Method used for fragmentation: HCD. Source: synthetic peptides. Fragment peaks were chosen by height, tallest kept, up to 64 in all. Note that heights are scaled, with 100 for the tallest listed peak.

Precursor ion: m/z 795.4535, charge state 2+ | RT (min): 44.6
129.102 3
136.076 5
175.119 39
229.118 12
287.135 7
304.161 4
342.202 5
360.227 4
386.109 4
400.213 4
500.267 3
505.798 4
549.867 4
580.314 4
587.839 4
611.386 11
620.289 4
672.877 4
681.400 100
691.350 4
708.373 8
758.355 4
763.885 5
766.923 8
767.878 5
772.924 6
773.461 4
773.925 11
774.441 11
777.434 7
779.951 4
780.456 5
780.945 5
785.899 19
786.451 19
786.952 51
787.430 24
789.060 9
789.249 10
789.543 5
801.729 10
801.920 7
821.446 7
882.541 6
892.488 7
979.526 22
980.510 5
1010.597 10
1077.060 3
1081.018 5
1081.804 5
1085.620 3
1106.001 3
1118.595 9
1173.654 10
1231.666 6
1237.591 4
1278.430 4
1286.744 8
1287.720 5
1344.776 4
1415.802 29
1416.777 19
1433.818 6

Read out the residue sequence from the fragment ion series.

Precursor m/z 795.4535, charge 2+, neutral mass 1588.892 Da.

y series, reading in from the C-terminus, initial value water plus a proton (19.018):
y1 175.119: +156.101 = R
y2 304.161: +129.042 = E
y4 580.314: +276.153 = maybe L/I + Y; order not shown
y5 708.373: +128.059 = Q
y6 821.446: +113.073 = L/I
y7 892.488: +71.042 = A
y8 979.526: +87.038 = S
The whole peptide (MH+) lies 610.37 above the last y ion, matching a gap, not read here

b series, read from the N-terminus, starting from a proton (1.007):
b2 229.118: +228.111 = maybe D + L/I, or E + V, or M + P; order not shown
b3 342.202: +113.084 = L/I
b5 611.386: +269.184 = maybe L/I + R; order not shown
b? 882.541: +271.155 = a gap, not read here
b? 1010.597: +128.056 = Q
b? 1173.654: +163.057 = Y
b? 1286.744: +113.090 = L/I
b? 1415.802: +129.058 = E
Subtract the last b ion from the whole peptide (MH+, less water): 156.09 = R

Partial sequence: <gap 228.111>L<gap 269.184>SALQYLER. Any L could be I.

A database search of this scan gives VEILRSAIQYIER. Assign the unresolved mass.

228.111 = VE (calculated 228.111)
269.184 = LR (calculated 269.185)
Whole peptide: calculated 1588.894 Da, measured 1588.892.

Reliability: 99%
Identified fragments: {"y1": 175.119, "y2": 304.161, "y4": 580.314, "y5": 708.373, "y6": 821.446, "y7": 892.488, "y8": 979.526, "y11^2+": 681.400, "b2": 229.118, "b3": 342.202, "b5": 611.386, "b8": 882.541, "b9": 1010.597, "b9^2+": 505.798, "b10": 1173.654, "b11": 1286.744, "b12": 1415.802, "y2-NH3": 287.135, "y3-NH3": 400.213, "y5-NH3": 691.350, "y9-NH3": 1118.595, "y10-NH3": 1231.666, "y11-NH3": 1344.776, "y11-NH3^2+": 672.877, "parent-H2O^2+": 786.451, "parent-NH3^2+": 786.952, "immonium Y": 136.076}